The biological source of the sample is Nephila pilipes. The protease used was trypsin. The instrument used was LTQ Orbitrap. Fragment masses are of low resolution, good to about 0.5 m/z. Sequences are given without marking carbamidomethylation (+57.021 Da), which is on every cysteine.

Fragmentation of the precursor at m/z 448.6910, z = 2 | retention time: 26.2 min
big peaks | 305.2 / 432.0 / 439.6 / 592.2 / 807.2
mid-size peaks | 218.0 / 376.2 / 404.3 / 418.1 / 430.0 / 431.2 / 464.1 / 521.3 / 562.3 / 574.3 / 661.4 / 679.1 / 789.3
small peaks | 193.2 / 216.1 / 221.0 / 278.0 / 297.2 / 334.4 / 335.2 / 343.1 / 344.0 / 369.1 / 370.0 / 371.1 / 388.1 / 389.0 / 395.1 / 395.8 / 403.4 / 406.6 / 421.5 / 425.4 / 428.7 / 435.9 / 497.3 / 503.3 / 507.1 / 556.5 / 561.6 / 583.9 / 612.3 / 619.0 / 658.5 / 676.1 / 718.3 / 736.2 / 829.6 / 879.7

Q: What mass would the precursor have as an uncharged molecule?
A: Neutral mass: 895.367 Da; formula: (m/z − 1.00728) × 2.

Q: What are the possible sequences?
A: GYGGEGASGAA (99%)

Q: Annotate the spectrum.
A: 218.0 -> y3; 305.2 -> y4; 335.2 -> b4; 376.2 -> y5; 439.6 -> prec-H2O^2; 464.1 -> b5; 521.3 -> b6; 562.3 -> y7; 574.3 -> b7-H2O; 592.2 -> b7; 619.0 -> y8; 661.4 -> b8-H2O; 676.1 -> y9; 679.1 -> b8; 736.2 -> b9; 789.3 -> b10-H2O; 807.2 -> b10

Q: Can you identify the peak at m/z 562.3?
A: Peak at m/z 562.3, assigned y7: the last 7 residues (EGASGAA), charge 1+.

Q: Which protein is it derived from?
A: Major ampullate spidroin 3C variant 1 (MaSp3C1, A0A8X6USJ2), residues 586 to 596; it is shared, with other genes numbering 1.

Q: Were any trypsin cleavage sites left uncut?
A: No site was missed.

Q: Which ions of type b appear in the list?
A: b4, b5, b6, b7, b8, b9 and b10.